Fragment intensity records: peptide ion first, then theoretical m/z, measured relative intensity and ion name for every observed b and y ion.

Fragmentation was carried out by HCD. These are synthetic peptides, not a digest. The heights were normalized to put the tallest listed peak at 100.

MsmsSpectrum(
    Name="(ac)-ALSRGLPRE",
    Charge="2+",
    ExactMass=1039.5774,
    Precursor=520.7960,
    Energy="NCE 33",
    ions=[(148.060,11,"y1"),(227.139,29,"b2"),(304.162,3,"y2"),(314.171,5,"b3"),(364.214,6,"y6(2+)"),(369.219,3,"b7(2+)"),(401.214,39,"y3"),(407.730,9,"y7(2+)"),(447.269,74,"b8(2+)"),(464.272,7,"y8(2+)"),(470.272,24,"b4"),(514.298,10,"y4"),(527.294,14,"b5"),(571.320,80,"y5"),(640.378,100,"b6"),(737.430,7,"b7")]
)

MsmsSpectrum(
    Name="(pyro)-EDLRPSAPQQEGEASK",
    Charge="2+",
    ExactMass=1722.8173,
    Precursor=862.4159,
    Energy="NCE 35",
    ions=[(147.113,30,"y1"),(234.145,65,"y2"),(305.182,48,"y3"),(340.150,2,"b3"),(424.717,2,"b8(2+)"),(434.225,10,"y4"),(487.233,2,"y9(2+)"),(488.746,5,"b9(2+)"),(491.246,39,"y5"),(496.251,37,"b4"),(552.775,7,"b10(2+)"),(593.304,2,"b5"),(614.794,3,"y12(2+)"),(617.297,6,"b11(2+)"),(620.289,17,"y6"),(645.807,5,"b12(2+)"),(680.336,12,"b6"),(692.844,3,"y13(2+)"),(748.347,8,"y7"),(749.386,47,"y14(2+)"),(751.373,100,"b7"),(848.426,4,"b8"),(876.406,3,"y8"),(973.458,27,"y9"),(976.485,49,"b9"),(1044.496,6,"y10"),(1104.543,27,"b10"),(1131.528,3,"y11"),(1228.580,13,"y12"),(1233.586,26,"b11"),(1290.607,16,"b12"),(1419.650,36,"b13"),(1490.687,15,"b14"),(1577.719,8,"b15")]
)

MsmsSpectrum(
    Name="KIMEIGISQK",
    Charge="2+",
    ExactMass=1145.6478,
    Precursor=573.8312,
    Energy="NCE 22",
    ions=[(147.113,11,"y1"),(242.186,17,"b2"),(275.171,4,"y2"),(362.203,17,"y3"),(373.227,5,"b3"),(475.287,4,"y4"),(502.269,9,"b4"),(509.784,5,"y9(2+)"),(532.309,24,"y5"),(615.353,15,"b5"),(645.393,18,"y6"),(672.375,3,"b6"),(774.436,18,"y7"),(785.459,14,"b7"),(872.491,4,"b8"),(905.476,100,"y8"),(1000.550,10,"b9"),(1018.560,61,"y9")]
)

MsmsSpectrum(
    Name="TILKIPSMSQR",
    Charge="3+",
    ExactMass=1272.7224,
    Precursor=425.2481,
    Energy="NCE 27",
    ions=[(175.119,3,"y1"),(215.139,17,"b2"),(303.178,2,"y2"),(328.223,2,"b3"),(353.171,15,"y6(2+)"),(390.210,20,"y3"),(409.713,6,"y7(2+)"),(456.318,2,"b4"),(473.761,10,"y8(2+)"),(530.303,24,"y9(2+)"),(569.402,6,"b5"),(586.845,2,"y10(2+)"),(608.282,11,"y5"),(705.335,100,"y6"),(753.487,2,"b7"),(818.419,23,"y7"),(946.514,1,"y8")]
)

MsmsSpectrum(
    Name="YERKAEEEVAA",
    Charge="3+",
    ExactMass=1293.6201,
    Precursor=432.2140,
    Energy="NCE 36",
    ions=[(161.092,99,"y2"),(293.113,19,"b2"),(324.677,13,"b5(2+)"),(389.203,30,"y4"),(449.214,49,"b3"),(453.719,60,"b7(2+)"),(518.246,100,"y5"),(567.775,18,"b9(2+)"),(577.309,27,"b4"),(648.346,46,"b5"),(777.389,78,"b6"),(906.432,63,"b7"),(1035.474,94,"b8")]
)

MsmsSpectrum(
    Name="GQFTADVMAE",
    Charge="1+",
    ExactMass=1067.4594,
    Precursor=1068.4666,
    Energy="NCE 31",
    ions=[(148.060,13,"y1"),(186.087,100,"b2"),(219.098,15,"y2"),(333.156,48,"b3"),(350.138,17,"y3"),(434.203,29,"b4"),(505.241,26,"b5"),(620.267,44,"b6"),(719.336,53,"b7"),(850.376,16,"b8")]
)

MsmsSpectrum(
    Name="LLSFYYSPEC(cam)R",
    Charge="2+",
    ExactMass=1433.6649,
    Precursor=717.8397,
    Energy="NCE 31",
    ions=[(175.119,5,"y1"),(227.175,39,"b2"),(314.207,18,"b3"),(335.150,17,"y2"),(461.276,2,"b4"),(487.705,1,"y7(2+)"),(561.245,41,"y4"),(624.339,2,"b5"),(648.277,69,"y5"),(811.340,100,"y6"),(974.404,80,"y7"),(1121.472,29,"y8"),(1208.504,86,"y9"),(1321.588,5,"y10")]
)

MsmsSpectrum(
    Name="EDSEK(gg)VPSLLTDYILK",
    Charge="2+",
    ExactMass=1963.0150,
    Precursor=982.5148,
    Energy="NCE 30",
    ions=[(147.113,2,"y1"),(245.077,1,"b2"),(260.197,4,"y2"),(332.109,1,"b3"),(373.281,1,"y3"),(461.151,2,"b4"),(536.344,6,"y4"),(651.371,3,"y5"),(703.289,10,"b5"),(752.419,5,"y6"),(802.358,19,"b6"),(865.503,4,"y7"),(978.587,2,"y8"),(1065.619,3,"y9"),(1099.527,1,"b9"),(1162.672,100,"y10"),(1261.740,15,"y11"),(1503.878,2,"y12")]
)

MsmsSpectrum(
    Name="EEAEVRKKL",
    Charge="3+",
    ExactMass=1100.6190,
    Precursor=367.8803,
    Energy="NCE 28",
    ions=[(132.102,8,"y1"),(260.197,8,"y2"),(272.700,2,"y4(2+)"),(322.234,28,"y5(2+)"),(386.756,26,"y6(2+)"),(422.274,100,"y7(2+)"),(485.769,16,"b8(2+)"),(486.795,11,"y8(2+)"),(544.393,4,"y4"),(643.461,10,"y5"),(772.504,6,"y6")]
)